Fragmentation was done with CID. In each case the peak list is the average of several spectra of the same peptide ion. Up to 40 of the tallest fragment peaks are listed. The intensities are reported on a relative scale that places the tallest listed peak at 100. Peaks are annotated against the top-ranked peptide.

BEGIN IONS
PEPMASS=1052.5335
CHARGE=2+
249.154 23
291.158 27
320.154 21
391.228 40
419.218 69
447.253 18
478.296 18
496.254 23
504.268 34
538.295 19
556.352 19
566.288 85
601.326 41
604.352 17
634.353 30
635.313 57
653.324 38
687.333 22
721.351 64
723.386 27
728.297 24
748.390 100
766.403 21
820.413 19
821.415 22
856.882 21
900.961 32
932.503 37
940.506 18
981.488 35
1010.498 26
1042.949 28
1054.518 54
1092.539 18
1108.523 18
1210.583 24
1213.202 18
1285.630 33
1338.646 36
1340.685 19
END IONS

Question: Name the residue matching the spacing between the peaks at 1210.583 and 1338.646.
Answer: Gap: 128.063 | Match: glutamine (Q) | Residue mass: 128.059

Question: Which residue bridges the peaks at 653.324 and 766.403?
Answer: The gap comes to 113.079. The residue that fits is leucine or isoleucine (L/I), residue mass 113.084.

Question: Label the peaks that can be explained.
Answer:
y4 447.253
y5 +G 504.268
y9 932.503
y11 +DY 1210.583
y12 +Q 1338.646
y17 2+ 981.488
b4 419.218
b5 +F 566.288
b6 +S 653.324
b7 +L 766.403
b11 1285.630
b6-H2O 635.313
b7-H2O 748.390
a4 391.228
a5 538.295

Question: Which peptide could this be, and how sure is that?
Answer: AAYLFSLQDYLVSEGAQTK 99%

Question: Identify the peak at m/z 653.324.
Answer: The annotation at m/z 653.324 is b6, which stands for the first 6 residues (AAYLFS), charge 1+.